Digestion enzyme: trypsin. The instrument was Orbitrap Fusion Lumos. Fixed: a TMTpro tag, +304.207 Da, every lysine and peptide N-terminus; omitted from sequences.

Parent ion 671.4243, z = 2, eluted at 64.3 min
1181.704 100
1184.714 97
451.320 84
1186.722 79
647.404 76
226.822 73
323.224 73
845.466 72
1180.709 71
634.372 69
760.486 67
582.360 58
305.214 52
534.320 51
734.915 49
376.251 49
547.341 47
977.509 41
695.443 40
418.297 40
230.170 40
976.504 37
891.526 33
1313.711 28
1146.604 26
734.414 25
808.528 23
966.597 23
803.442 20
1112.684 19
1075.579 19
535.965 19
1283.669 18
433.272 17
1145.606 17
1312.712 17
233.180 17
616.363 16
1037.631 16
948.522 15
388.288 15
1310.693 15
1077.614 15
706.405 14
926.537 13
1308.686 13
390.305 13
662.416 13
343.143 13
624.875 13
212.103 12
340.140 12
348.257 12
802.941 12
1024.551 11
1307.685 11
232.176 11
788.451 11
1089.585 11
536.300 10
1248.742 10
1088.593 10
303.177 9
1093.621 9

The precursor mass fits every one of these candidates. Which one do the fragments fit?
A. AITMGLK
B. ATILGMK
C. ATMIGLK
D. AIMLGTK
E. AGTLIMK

Answer: E

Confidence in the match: 99%
Marked peaks: y1+ (451.320), y2+ (582.360), y3+ (695.443), y4+ (808.528), y6+ (966.597), b1+ (376.251), b2+ (433.272), b3+ (534.320), b4+ (647.404), b5+ (760.486), b6+ (891.526), a1+ (348.257), p-H2O++ (662.416), whole tag (305.214)